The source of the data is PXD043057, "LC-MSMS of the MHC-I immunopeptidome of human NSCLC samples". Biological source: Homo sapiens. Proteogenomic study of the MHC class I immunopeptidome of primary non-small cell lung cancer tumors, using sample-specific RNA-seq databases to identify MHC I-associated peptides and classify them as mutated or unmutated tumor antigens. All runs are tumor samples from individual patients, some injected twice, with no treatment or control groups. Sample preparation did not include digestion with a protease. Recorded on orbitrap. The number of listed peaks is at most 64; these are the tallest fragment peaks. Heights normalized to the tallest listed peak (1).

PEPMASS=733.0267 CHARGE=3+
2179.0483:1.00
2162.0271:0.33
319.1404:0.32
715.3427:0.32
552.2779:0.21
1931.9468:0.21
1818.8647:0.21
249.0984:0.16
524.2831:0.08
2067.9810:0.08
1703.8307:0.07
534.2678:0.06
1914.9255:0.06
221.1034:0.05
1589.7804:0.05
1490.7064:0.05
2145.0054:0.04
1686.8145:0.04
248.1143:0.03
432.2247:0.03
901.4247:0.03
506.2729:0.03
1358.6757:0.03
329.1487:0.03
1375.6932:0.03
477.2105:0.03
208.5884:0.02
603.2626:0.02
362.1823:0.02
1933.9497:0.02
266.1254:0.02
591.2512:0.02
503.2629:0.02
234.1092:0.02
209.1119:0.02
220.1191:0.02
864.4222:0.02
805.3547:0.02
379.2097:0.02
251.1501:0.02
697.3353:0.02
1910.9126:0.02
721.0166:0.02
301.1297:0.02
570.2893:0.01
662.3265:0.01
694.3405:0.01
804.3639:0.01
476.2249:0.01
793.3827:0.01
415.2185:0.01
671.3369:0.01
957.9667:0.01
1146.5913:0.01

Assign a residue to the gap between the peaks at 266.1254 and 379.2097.
The separation is 113.0843, consistent with leucine or isoleucine (L/I) at residue mass 113.0841.

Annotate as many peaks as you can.
1931.9468 y18 | 1818.8647 y17 | 249.0984 b2-17 | 1703.8307 y16 | 1914.9255 y18-17 | 1589.7804 y15 | 1490.7064 y14 | 1686.8145 y16-17 | 248.1143 b2-18 | 901.4247 y17-17^2 | 1358.6757 y13-17 | 329.1487 internal DNV | 1375.6932 y13 | 477.2105 b4-17 | 362.1823 b3-17 | 266.1254 b2 | 591.2512 b5-17 | 234.1092 y2 | 864.4222 y8 | 805.3547 b7-17 | 379.2097 b3 | 694.3405 b13-17^2 | 804.3639 b7-18 | 476.2249 b4-18 | 793.3827 y7 | 957.9667 y18-17^2 | 1146.5913 y11

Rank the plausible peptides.
QHLDNVDQTGPKAWKGSTTN
Conf.: 0.99

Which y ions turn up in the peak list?
y2, y7, y8, y11, y13, y14, y15, y16, y17 and y18.

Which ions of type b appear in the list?
b2 and b3.